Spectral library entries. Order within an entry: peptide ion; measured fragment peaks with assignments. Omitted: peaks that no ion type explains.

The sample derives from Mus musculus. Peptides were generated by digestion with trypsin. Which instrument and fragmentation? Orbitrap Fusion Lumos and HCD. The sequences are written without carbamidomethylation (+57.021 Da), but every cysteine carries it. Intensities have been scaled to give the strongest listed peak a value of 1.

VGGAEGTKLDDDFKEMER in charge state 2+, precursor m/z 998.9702
- 157.096  0.147 [b2]
- 175.119  0.550 [y1]
- 201.087  0.188 [int. AE]
- 214.119  0.262 [b3]
- 240.134  0.210 [int. KE-H2O]
- 257.160  0.281 [a4]
- 258.108  0.187 [int. GAE]
- 258.146  0.149 [int. KE]
- 285.156  0.177 [b4]
- 304.161  0.175 [y2]
- 435.201  0.424 [y3]
- 554.251  0.245 [b7-H2O]
- 792.368  0.220 [y13^2]
- 839.406  0.730 [y6]
- 954.439  0.523 [y7]
- 990.461  0.541 [precursor-NH3^2]
- 1069.460  0.544 [y8]
- 1158.528  0.186 [b12]
- 1184.487  0.944 [y9]
- 1297.568  1.000 [y10]
- 1425.655  0.345 [y11]
- 1426.657  0.419 [y11 M+1]
- 1583.739  0.332 [y13]
ID confidence: very strong

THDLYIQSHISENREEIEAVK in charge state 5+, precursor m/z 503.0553
- 239.114  0.424 [b2]
- 246.181  0.206 [y2]
- 317.221  0.164 [y3]
- 336.131  0.349 [b3-H2O]
- 354.143  0.842 [b3]
- 439.234  0.181 [a4]
- 449.219  0.152 [b4-H2O]
- 467.228  1.000 [b4]
- 518.606  0.476 [y13^3]
- 547.617  0.262 [y14^3]
- 590.298  0.258 [y15^3]
- 602.297  0.156 [a5]
- 627.999  0.473 [y16^3]
- 630.293  0.989 [b5]
- 652.328  0.434 [y11^2]
- 708.872  0.410 [y12^2]
- 777.402  0.207 [y13^2]
- 820.918  0.405 [y14^2]
ID confidence: very strong

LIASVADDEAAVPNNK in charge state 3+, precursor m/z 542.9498
- 143.081  0.047 [int. AA]
- 143.118  0.030 [int. VA-CO]
- 147.113  0.110 [y1]
- 171.112  0.103 [int. VA]
- 199.180  0.241 [a2]
- 212.102  0.047 [int. PN]
- 217.080  0.036 [int. DE-CO]
- 227.175  0.128 [b2]
- 236.629  0.067 [y4^2]
- 240.134  0.056 [int. ASV-H2O]
- 244.130  0.049 [y2-NH3]
- 245.075  0.044 [int. DE]
- 258.145  0.039 [int. ASV]
- 261.155  0.119 [y2]
- 326.145  0.080 [int. PNN]
- 360.101  0.036 [int. DDE]
- 367.234  0.035 [b4-H2O]
- 375.197  0.096 [y3]
- 455.228  0.103 [y4-NH3]
- 466.301  0.051 [b5-H2O]
- 472.252  1.000 [y4]
- 554.293  0.053 [y5-NH3]
- 571.319  0.183 [y5]
- 625.332  0.074 [y6-NH3]
- 642.357  0.148 [y6]
- 713.393  0.119 [y7]
- 785.407  0.097 [b8]
ID confidence: very strong

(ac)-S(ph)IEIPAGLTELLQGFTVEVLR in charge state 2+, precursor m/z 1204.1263
- 175.119  0.218 [y1]
- 225.123  0.333 [b2-H3PO4]
- 226.118  0.197 [int. PAG]
- 339.202  0.153 [int. IPAG]
- 354.166  1.000 [b3-H3PO4]
- 467.248  0.180 [b4-H3PO4]
- 516.311  0.236 [y4]
- 716.422  0.222 [y6]
- 920.519  0.510 [y8]
- 1048.576  0.391 [y9]
- 1161.649  0.327 [y10]
- 1274.736  0.232 [y11]
- 1504.838  0.279 [y13]
- 1505.840  0.353 [y13 M+1]
- 1843.033  0.373 [y17]
ID confidence: very strong

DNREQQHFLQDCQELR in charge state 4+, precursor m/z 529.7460
- 175.118  0.872 [y1]
- 288.203  0.700 [y2]
- 399.235  0.230 [y3-H2O]
- 417.245  1.000 [y3]
- 454.703  0.756 [b7^2]
- 504.243  0.289 [int. FLQD]
- 545.303  0.785 [y4]
- 584.777  0.876 [b9^2]
- 648.808  0.432 [b10^2]
- 697.812  0.290 [b11-NH3^2]
- 706.325  0.973 [b11^2]
- 771.330  0.267 [b6]
- 820.360  0.249 [y6]
- 908.396  0.220 [b7]
ID confidence: very strong